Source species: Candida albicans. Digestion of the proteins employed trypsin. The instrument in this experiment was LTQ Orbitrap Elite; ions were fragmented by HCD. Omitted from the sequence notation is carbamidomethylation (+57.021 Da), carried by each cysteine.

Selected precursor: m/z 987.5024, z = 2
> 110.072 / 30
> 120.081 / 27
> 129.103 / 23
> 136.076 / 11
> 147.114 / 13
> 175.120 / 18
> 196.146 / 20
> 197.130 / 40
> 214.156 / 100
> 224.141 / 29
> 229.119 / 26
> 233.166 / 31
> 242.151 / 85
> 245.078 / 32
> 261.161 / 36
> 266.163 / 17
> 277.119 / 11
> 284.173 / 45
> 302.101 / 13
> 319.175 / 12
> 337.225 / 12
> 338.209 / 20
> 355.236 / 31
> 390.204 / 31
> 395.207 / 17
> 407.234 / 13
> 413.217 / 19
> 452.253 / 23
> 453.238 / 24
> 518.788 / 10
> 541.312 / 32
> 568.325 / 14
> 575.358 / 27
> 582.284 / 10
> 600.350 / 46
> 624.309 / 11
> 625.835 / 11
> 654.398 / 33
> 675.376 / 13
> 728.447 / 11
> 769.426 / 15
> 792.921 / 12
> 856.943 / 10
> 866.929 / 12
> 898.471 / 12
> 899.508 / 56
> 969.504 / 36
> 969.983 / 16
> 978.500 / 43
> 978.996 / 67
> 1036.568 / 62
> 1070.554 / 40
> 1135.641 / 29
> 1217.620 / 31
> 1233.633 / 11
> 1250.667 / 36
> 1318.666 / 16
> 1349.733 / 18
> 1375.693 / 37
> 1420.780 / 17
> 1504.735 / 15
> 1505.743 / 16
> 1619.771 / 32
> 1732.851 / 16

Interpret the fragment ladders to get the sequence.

Precursor m/z 987.5024 at 2+ works out to 1972.990 Da neutral mass.

y-ion ladder, read starting at the C-terminus, from H2O plus a proton (19.018):
y1 147.114: +128.096 = K
y2 284.173: +137.059 = H
y3 413.217: +129.044 = E
y4 541.312: +128.095 = K
y5 654.398: +113.086 = L/I
y6 769.426: +115.028 = D
y7 898.471: +129.045 = E
y8 969.504: +71.033 = A
y9 1070.554: +101.050 = T
y10 1217.620: +147.066 = F
y11 1318.666: +101.046 = T
y12 1375.693: +57.027 = G
y13 1504.735: +129.042 = E
y14 1619.771: +115.036 = D
y15 1732.851: +113.080 = L/I
Remainder from the last y ion to MH+: 241.15 = a gap that fits L/I + Q (order open)

We read the b series from the N-terminus, starting from a proton (1.007):
b2 242.151: +241.144 = a gap that fits L/I + Q (order open)
b3 355.236: +113.085 = L/I

Reading, N- to C-terminus: [gap 241.144]LDEGTFTAEDLKEHK (unresolved stretches are given as masses). Leu and Ile weigh the same, so both are written L.

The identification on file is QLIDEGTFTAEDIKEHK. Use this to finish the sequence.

241.144: QL, 241.143 by calculation
Whole peptide: calculated 1972.974 Da, measured 1972.990.

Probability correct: 99%
Ions assigned: 147.114 y1, 284.173 y2, 413.217 y3, 541.312 y4, 654.398 y5, 769.426 y6, 898.471 y7, 969.504 y8, 1070.554 y9, 1217.620 y10, 1318.666 y11, 1375.693 y12, 1504.735 y13, 1619.771 y14, 1732.851 y15, 866.929 y15²⁺, 242.151 b2, 355.236 b3, 129.103 y1-H2O, 266.163 y2-H2O, 395.207 y3-H2O, 224.141 b2-H2O, 337.225 b3-H2O, 338.209 b3-NH3, 452.253 b4-H2O, 453.238 b4-NH3, 582.284 b5-NH3, 214.156 a2, 978.500 p-H2O²⁺, 978.996 p-NH3²⁺, 229.119 internal ID, 245.078 internal DE, 302.101 internal DEG, 110.072 immonium H, 120.081 immonium F, 1505.743 y13+i